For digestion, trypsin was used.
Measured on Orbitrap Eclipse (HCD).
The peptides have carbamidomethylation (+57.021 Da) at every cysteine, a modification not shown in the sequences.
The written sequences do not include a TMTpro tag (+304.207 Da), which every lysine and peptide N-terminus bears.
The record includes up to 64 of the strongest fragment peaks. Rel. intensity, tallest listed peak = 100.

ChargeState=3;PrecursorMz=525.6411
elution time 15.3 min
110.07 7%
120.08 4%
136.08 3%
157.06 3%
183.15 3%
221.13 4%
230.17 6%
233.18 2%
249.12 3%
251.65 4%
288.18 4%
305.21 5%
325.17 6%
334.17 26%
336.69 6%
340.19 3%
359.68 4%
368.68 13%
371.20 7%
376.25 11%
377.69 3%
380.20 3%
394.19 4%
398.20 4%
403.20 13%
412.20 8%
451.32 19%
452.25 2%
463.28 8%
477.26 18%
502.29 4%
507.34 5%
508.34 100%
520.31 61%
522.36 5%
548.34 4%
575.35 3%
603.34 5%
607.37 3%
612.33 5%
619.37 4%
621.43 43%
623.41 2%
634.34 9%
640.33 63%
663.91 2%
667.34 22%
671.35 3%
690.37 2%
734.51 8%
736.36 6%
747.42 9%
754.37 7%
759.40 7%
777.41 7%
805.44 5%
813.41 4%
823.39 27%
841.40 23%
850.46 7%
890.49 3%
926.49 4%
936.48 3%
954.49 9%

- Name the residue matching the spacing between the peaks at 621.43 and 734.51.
  The match is leucine or isoleucine (L/I): gap 113.08, residue mass 113.08.

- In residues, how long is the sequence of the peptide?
  The peptide has 10 residues.

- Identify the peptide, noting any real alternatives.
  ASGM[+15.9949]SSLLGK
Estimated probability: 0.99
Not ruled out: none found

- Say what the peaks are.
  305.21: intact tag | 376.25: b1 | 451.32: y1 | 463.28: b2 | 502.29: b3-H2O | 508.34: y2 | 520.31: b3 | 603.34: b4-CH4SO | 621.43: y3 | 667.34: b4 | 690.37: b5-CH4SO | 734.51: y4 | 736.36: b5-H2O | 754.37: b5 | 777.41: b6-CH4SO | 813.41: a6 | 823.39: b6-H2O | 841.40: b6 | 890.49: b7-CH4SO | 926.49: a7 | 936.48: b7-H2O | 954.49: b7